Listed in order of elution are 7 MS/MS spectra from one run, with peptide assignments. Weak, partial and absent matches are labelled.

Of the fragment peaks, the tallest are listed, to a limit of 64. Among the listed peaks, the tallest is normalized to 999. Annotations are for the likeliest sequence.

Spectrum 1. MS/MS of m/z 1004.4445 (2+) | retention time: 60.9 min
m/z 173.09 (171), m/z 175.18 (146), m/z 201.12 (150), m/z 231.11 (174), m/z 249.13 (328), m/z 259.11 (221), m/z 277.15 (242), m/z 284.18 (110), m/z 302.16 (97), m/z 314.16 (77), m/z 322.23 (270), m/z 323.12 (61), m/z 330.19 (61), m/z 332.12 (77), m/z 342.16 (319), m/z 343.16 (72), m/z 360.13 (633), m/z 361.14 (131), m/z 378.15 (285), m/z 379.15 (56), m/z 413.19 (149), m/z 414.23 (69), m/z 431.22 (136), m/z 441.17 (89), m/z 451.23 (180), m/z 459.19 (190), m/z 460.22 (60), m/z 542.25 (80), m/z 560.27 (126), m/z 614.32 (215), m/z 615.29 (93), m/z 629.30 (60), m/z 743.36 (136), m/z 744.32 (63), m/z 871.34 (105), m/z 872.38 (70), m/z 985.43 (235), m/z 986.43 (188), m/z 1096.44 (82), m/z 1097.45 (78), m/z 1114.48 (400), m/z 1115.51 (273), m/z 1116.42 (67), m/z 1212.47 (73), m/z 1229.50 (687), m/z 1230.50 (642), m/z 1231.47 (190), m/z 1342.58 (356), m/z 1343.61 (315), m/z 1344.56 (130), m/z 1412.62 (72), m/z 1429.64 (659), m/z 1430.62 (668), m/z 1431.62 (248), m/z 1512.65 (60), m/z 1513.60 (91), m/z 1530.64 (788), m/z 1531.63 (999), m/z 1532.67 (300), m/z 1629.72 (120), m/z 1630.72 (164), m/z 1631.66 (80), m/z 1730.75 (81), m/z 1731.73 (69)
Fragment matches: 175.18: y1, 249.13: a2, 259.11: b2-H2O, 277.15: b2, 322.23: y2, 360.13: b3-H2O, 361.14: b3-H2O+i, 378.15: b3, 379.15: b3+i, 451.23: y3, 459.19: b4-H2O, 560.27: b5-H2O, 614.32: y4, 743.36: y5, 744.32: y5+i, 871.34: y6, 872.38: y6+i, 985.43: y7, 986.43: y7+i, 1096.44: y8-H2O, 1114.48: y8, 1115.51: y8+i, 1212.47: y9-NH3, 1229.50: y9, 1230.50: y9+i, 1342.58: y10, 1343.61: y10+i, 1412.62: y11-NH3, 1429.64: y11, 1430.62: y11+i, 1512.65: y12-H2O, 1513.60: y12-NH3, 1530.64: y12, 1629.72: y13, 1730.75: y14, 1731.73: y14+i
Top candidate: EFTVTSLDENQEYEFR with an M+1 precursor
Match probability: 30%
Runners-up: EFTVTSLDENQ[+0.9840]EYEFR, 20%; EFTVTSLDEN[+0.9840]QEYEFR, 20%

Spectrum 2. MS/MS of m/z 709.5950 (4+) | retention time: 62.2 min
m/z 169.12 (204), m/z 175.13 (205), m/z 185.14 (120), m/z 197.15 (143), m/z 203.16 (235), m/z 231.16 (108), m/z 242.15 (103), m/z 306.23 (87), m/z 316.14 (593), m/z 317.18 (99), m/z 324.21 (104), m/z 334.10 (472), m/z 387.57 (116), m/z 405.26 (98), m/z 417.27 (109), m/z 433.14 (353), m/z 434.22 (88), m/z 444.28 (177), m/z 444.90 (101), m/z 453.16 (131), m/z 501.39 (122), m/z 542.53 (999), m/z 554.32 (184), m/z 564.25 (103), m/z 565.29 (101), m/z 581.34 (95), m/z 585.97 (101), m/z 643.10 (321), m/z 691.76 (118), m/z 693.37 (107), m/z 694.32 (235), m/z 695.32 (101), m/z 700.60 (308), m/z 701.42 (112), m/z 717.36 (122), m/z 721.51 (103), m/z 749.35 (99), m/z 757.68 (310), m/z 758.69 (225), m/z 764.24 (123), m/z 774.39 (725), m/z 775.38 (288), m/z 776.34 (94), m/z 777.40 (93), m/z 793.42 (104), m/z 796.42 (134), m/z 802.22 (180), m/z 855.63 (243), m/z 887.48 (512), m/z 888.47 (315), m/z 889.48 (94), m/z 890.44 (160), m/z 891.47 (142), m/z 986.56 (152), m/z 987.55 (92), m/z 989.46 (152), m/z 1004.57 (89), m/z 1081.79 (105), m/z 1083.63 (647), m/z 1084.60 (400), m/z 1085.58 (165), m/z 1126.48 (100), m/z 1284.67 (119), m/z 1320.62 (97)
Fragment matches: 175.13: y1, 185.14: b2-H2O, 203.16: b2, 316.14: b3-H2O, 334.10: b3, 417.27: y3, 433.14: b4, 434.22: b4+i, 444.28: y7²⁺, 542.53: y9²⁺, 554.32: y4, 585.97: y10²⁺, 643.10: y12²⁺, 700.60: y13²⁺, 717.36: y5, 721.51: y19³⁺, 757.68: y14²⁺, 764.24: y20³⁺, 774.39: y6, 775.38: y6+i, 855.63: y16²⁺, 887.48: y7, 888.47: y7+i, 986.56: y8, 987.55: y8+i, 1081.79: y19²⁺, 1083.63: y9, 1084.60: y9+i, 1126.48: b9, 1284.67: y12
Top candidate: DSMVIQWHEPVNN[+0.9840]GGSPVIGYHLER
Match probability: 95%

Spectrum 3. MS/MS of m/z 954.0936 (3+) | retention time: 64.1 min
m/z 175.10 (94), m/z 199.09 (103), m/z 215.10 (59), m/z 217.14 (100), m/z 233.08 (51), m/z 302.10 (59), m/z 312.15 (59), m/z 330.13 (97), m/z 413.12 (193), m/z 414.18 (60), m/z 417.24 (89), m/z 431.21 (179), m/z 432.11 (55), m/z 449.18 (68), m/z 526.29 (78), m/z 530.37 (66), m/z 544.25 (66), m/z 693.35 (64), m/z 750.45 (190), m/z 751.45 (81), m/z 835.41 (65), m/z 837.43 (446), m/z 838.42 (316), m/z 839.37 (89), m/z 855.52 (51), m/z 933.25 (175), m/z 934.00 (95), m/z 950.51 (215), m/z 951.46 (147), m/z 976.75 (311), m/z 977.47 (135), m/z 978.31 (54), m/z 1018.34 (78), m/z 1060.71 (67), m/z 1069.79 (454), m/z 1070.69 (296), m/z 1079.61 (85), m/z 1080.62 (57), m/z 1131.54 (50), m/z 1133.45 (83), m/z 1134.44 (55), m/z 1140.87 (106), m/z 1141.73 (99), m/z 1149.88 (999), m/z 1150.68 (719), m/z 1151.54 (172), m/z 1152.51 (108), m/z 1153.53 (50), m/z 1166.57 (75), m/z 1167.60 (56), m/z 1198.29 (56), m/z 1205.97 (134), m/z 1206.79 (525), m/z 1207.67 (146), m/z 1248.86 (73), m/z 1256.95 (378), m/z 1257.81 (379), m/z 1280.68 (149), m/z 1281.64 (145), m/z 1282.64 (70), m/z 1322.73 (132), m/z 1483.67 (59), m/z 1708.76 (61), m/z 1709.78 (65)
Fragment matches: no ion series assigned
Top candidate: none found

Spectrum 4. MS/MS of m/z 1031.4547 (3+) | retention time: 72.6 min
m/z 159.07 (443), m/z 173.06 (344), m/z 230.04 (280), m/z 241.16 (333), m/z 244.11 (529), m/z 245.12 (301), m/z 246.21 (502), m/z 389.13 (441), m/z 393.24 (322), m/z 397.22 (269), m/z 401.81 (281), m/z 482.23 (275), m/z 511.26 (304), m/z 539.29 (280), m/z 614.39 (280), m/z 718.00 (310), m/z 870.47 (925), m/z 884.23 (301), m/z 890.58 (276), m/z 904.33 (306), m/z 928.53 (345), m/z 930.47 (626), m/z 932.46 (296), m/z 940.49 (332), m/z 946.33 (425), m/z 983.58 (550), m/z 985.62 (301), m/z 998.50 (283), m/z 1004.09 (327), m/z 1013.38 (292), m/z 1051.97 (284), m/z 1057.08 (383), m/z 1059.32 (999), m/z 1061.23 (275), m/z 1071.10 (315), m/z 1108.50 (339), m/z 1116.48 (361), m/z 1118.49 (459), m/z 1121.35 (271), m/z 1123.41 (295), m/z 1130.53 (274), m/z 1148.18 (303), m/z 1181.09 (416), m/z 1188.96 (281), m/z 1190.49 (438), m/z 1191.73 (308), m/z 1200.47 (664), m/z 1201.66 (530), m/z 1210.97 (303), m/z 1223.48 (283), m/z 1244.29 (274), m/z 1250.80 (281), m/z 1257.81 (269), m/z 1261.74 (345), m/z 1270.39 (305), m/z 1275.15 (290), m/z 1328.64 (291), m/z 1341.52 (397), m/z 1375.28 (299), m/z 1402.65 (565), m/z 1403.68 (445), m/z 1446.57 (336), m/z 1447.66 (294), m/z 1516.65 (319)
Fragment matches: 246.21: y2, 389.13: b3, 393.24: y3, 870.47: y7, 946.33: b8, 983.58: y8, 1059.32: b9, 1190.49: b10, 1200.47: y10, 1201.66: y10+i, 1223.48: y22²⁺, 1250.80: b22²⁺, 1402.65: y12, 1403.68: y12+i, 1446.57: b13, 1447.66: b13+i
Top candidate: MKEEEVEALMAGQEDSN[+0.9840]GC[+57.0215]INYEAFVK
Match probability: 85%
Runners-up: MKEEEVEALMAGQ[+0.9840]EDSNGC[+57.0215]INYEAFVK, 10%
The doubt is over which residue is modified.

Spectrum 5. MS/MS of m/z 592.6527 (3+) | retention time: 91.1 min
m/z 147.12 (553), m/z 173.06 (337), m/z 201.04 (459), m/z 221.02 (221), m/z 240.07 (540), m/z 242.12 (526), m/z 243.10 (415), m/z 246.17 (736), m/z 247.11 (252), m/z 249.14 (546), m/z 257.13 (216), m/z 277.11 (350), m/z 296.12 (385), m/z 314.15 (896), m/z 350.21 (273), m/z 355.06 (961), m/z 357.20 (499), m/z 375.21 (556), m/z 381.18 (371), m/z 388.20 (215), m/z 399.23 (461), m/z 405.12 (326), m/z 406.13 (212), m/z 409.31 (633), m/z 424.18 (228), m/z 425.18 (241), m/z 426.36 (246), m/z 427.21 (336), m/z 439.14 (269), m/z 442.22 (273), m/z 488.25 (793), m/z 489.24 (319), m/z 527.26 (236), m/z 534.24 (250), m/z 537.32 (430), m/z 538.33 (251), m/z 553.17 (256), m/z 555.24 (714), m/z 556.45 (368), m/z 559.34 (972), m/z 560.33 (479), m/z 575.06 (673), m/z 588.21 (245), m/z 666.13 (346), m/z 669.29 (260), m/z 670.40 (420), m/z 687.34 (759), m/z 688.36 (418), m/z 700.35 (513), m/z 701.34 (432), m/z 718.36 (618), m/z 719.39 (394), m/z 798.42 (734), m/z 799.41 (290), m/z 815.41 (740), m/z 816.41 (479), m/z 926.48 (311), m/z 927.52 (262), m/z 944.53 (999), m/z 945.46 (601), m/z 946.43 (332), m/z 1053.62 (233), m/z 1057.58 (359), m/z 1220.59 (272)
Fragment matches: 147.12: y1, 173.06: a2, 201.04: b2, 246.17: y2, 296.12: b3-H2O, 314.15: b3, 375.21: y3, 427.21: b4, 488.25: y4, 489.24: y4+i, 527.26: a5, 537.32: b5-H2O, 555.24: b5, 559.34: y5, 560.33: y5+i, 669.29: y6-H2O, 687.34: y6, 688.36: y6+i, 700.35: b6-H2O, 718.36: b6, 815.41: b14²⁺
Top candidate: EALLQYLEQ[+0.9840]QALEVK
Match probability: 55%
Runners-up: EALLQYLEQQALEVK with an M+1 precursor, 15%; EALLQYLEQQ[+0.9840]ALEVK, 15%; EALLQ[+0.9840]YLEQQALEVK, 10%

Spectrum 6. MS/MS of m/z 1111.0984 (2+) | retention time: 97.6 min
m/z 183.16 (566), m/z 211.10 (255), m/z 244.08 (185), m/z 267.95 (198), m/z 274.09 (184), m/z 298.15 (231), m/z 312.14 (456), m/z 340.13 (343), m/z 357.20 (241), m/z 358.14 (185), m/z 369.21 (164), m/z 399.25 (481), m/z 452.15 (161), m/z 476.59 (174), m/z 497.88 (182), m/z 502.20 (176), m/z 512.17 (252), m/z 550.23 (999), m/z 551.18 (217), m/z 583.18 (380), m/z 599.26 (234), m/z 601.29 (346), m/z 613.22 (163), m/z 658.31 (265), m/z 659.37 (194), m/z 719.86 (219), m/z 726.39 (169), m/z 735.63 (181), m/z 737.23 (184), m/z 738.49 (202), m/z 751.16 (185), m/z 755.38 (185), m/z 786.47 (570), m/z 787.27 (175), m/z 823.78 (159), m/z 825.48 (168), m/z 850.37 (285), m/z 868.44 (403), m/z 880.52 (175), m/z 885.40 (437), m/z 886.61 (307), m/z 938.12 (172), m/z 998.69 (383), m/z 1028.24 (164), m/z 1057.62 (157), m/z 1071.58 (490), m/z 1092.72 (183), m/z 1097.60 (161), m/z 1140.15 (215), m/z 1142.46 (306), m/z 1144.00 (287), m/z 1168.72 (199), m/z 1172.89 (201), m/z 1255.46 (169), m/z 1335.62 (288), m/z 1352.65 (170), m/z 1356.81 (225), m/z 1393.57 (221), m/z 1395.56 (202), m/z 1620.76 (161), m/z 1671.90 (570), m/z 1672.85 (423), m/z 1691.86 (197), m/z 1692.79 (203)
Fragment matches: 298.15: b3-H2O, 340.13: y3, 399.25: b4-H2O, 550.23: y5, 551.18: y5+i, 601.29: b6, 850.37: y9, 868.44: b8-H2O, 1335.62: y13, 1620.76: y15, 1671.90: b16, 1672.85: b16+i, 1691.86: y16, 1692.79: y16+i
Top candidate: TTITIAWVKPLFDGGAPITGY
Match probability: 99%

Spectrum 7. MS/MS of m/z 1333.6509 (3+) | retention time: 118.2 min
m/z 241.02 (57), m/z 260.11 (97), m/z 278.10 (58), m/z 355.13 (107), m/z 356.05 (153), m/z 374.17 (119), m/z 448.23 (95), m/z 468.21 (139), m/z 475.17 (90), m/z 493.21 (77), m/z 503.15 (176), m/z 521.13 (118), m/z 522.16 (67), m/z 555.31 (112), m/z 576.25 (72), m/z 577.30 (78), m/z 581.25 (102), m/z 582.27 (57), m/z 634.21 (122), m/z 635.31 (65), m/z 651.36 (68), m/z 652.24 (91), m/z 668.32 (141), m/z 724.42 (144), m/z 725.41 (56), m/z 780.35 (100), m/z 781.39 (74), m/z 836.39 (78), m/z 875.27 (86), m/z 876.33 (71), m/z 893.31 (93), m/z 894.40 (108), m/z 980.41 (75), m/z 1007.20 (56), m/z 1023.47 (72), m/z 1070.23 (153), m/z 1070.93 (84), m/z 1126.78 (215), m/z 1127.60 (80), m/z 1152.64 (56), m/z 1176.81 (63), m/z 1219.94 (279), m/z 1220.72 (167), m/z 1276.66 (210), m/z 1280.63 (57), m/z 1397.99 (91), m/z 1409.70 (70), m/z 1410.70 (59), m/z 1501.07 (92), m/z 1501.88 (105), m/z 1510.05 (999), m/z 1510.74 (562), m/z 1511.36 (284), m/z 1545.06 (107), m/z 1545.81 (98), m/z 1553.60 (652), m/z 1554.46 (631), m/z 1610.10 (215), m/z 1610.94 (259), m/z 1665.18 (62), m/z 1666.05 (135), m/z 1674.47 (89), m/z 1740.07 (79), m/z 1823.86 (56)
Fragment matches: 241.02: b2-H2O, 260.11: y2-H2O, 278.10: y2, 356.05: b3-H2O, 374.17: b3, 448.23: y4, 493.21: a4, 503.15: b4-H2O, 521.13: b4, 577.30: y5, 634.21: b5-H2O, 635.31: b5-H2O+i, 652.24: b5, 724.42: y6, 725.41: y6+i, 780.35: b6, 875.27: b7-H2O, 893.31: b7, 894.40: y8, 980.41: b8, 1007.20: y27³⁺, 1023.47: y9, 1070.93: y19²⁺, 1152.64: y10, 1176.81: y21²⁺, 1219.94: y22²⁺, 1276.66: y23²⁺, 1280.63: y11, 1397.99: y25²⁺, 1409.70: y12, 1410.70: y12+i, 1510.05: y27²⁺, 1553.60: b27²⁺ or y28²⁺, 1610.10: y29²⁺, 1674.47: y30²⁺, 1740.07: y31²⁺, 1823.86: y16
Top candidate: EEDFMQLSPQELISVISNDSLN[+0.9840]VEKEEAVFEAVMK
Match probability: 60%
Runners-up: EEDFMQLSPQELISVISN[+0.9840]DSLNVEKEEAVFEAVMK, 20%; EEDFMQLSPQELISVISNDSLNVEKEEAVFEAVMK with an M+1 precursor, 5%

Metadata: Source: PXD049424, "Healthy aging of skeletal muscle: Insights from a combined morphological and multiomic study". Sample from Homo sapiens. Experimental condition: material: skeletal muscle biopsy; clinical group: healthy (no neuromuscular disorder); extract: whole tissue protein lysate, tryptic digest. Protein digestion was performed with trypsin. Mass spectrometer Orbitrap Fusion Lumos, fragmentation HCD. Fragment m/z values are accurate only to about 0.5.